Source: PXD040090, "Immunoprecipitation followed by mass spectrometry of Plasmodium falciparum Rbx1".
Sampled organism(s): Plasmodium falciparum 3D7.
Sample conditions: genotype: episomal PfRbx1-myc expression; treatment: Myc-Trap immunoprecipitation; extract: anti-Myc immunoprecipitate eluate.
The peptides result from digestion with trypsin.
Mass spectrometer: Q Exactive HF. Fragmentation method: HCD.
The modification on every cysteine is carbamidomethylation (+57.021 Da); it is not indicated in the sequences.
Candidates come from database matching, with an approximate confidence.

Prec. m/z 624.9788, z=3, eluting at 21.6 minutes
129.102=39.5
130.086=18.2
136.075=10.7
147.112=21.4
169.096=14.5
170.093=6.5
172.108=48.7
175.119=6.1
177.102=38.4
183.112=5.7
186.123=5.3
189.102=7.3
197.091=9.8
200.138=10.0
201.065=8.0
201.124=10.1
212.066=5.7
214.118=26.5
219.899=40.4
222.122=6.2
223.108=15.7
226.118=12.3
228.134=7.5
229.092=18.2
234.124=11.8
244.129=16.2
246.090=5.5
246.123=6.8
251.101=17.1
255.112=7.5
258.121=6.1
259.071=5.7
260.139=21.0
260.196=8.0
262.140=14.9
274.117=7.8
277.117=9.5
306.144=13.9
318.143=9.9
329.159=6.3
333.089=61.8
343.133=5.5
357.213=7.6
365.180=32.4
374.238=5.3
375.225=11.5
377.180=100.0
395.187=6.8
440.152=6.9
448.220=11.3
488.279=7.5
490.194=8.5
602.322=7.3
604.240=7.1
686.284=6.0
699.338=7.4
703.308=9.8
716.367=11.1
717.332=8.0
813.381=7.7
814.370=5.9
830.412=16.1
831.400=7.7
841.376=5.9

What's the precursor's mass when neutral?
The neutral mass is 1871.915 Da, from (m/z − 1.00728) × 3.

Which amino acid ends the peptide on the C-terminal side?
K, that is, lysine.

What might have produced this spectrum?
VNMDKDINLNNNNNIK [99%]

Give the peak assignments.
129.102: y1-H2O, 130.086: y1-NH3, 147.112: y1, 186.123: a2, 197.091: b2-NH3, 214.118: b2, 260.196: y2, 357.213: y3-NH3, 374.238: y3, 488.279: y4, 602.322: y5, 686.284: b6-NH3, 699.338: y6-NH3, 703.308: b6, 716.367: y6, 813.381: y7-NH3, 830.412: y7

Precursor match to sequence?
Error -0.7 ppm vs. calculated m/z 624.9793.

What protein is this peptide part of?
Hydroxymethyldihydropterin pyrophosphokinase-dihydropteroate synthase (PF3D7_0810800, Q8IAU3), residues 255 to 270.

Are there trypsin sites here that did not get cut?
1 left uncut: after K5.